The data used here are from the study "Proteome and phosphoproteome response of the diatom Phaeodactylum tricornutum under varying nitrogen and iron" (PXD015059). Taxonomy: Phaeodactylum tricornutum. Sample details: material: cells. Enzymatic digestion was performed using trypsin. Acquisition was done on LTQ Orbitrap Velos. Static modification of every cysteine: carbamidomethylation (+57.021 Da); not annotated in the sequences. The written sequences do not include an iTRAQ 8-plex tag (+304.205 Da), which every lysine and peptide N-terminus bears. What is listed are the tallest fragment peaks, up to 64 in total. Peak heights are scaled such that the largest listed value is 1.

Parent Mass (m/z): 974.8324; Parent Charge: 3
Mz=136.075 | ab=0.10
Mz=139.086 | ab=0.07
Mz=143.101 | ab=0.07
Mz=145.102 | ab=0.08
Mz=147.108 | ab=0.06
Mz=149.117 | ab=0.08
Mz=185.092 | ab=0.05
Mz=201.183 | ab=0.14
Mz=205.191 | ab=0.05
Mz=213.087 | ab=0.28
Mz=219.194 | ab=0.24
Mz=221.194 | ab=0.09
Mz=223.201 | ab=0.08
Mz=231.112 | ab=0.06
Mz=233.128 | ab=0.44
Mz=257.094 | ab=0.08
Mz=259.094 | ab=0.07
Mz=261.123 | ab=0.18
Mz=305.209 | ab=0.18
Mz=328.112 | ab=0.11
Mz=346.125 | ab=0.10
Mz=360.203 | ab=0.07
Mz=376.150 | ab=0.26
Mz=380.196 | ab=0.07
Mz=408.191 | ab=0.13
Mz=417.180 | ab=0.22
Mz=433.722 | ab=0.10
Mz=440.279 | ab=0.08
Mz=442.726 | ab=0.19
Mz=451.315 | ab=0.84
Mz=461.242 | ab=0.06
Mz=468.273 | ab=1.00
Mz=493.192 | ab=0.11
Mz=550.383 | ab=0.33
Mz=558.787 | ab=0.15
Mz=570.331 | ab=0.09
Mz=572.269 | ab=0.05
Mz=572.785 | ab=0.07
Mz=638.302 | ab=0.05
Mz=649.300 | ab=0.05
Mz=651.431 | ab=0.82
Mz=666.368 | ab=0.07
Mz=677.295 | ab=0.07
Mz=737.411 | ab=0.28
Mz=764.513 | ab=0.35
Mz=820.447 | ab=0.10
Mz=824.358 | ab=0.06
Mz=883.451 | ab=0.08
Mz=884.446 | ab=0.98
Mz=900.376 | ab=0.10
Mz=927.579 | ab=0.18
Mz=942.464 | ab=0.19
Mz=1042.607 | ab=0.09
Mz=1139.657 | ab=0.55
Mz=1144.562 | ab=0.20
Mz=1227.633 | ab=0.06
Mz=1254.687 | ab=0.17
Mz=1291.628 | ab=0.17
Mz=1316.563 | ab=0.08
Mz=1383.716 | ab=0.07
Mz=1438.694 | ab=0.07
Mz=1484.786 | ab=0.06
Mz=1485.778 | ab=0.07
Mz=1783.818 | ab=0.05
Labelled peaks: y1+ at 451.315, y2+ at 550.383, y3+ at 651.431, y4+ at 764.513, y5+ at 927.579, y6+ at 1042.607, y7+ at 1139.657, y7++ at 570.331, y8+ at 1254.687, y9+ at 1383.716, y10+ at 1484.786, b1+ at 468.273, b3+ at 666.368, b4+ at 737.411, b5+ at 884.446, b7+ at 1144.562, b8+ at 1291.628, b9+ at 1438.694, b12+ at 1783.818, b5-CH4SO+ at 820.447, b8-CH4SO+ at 1227.633, a1+ at 440.279, int(DP-CO) at 185.092, int(DP) at 213.087, int(PY-CO) at 233.128, int(PY) at 261.123, int(DPD) at 328.112, int(TQ[Deamidated]D) at 346.125, int(PDY) at 376.150, int(PYF) at 408.191, int(PTAM[Oxidation]) at 417.180, int(FTQ[Deamidated]D) at 493.192, int(PTAM[Oxidation]PY) at 677.295, imm(Y) at 136.075, cleaved tag at 305.209, y10+ iso1 at 1485.778
Peptide candidates:
1) YPTAM[Oxidation]PYFFTQ[Deamidated]DPDYITVK | 0.65
2) YPTAM[Oxidation]PYFFTQDPDYITVK isolated at M+1 | 0.30
Either deamidation, or the instrument picked a heavier isotope.
From protein: Gfo/Idh/MocA-like oxidoreductase N-terminal domain-containing protein (PHATRDRAFT_49287, B7GA38); Protein positions: 1108-1126